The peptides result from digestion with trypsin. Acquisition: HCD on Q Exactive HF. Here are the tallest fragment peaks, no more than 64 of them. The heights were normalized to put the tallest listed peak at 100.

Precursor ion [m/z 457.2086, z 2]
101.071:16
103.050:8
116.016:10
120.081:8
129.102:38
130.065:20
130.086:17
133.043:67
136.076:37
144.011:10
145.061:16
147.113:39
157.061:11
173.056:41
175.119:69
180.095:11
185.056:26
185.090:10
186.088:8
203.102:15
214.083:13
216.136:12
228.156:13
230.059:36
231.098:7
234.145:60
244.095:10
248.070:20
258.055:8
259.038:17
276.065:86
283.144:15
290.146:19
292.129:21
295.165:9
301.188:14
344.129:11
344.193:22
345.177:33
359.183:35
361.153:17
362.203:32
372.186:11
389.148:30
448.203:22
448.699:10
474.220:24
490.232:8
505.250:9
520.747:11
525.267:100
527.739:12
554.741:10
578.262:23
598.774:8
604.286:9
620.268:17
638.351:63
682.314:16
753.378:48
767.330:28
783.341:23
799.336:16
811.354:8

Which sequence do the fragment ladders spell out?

Precursor m/z = 457.2086, charge = 2+, neutral mass = 912.403 Da.

Take water plus a proton (19.018) as the start and read the y series from the C-terminus:
y1 147.113: +128.095 = K
y2 234.145: +87.032 = S
y3 362.203: +128.058 = Q
y4 525.267: +163.064 = Y
y5 638.351: +113.084 = L/I
y6 753.378: +115.027 = D
From the last y ion to the intact peptide (MH+): 160.03 = C(+57.02)

b series, reading in from the N-terminus, initial value a proton (1.007):
b2 276.065: +275.058 = a gap that fits C(+57.02) + D (order open)
b3 389.148: +113.083 = L/I

Spectrum assigned to C[+57.0215]DIYQSK (calc. 912.401 Da). The mass differences alone cannot distinguish L from I.

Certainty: 0.99
Ion assignments:
- 525.267: y4
- 276.065: b2
- 133.043: a1
- 638.351: y5
- 234.145: y2
- 753.378: y6
- 147.113: y1
- 129.102: y1-H2O
- 136.076: imm Y
- 345.177: y3-NH3
- 362.203: y3
- 389.148: b3
- 448.203: precursor-H2O^2
- 344.193: y3-H2O
- 292.129: int(YQ)
- 248.070: a2
- 130.086: y1-NH3
- 361.153: a3
- 101.071: imm Q
- 216.136: y2-H2O
- 448.699: precursor-NH3^2
- 258.055: b2-H2O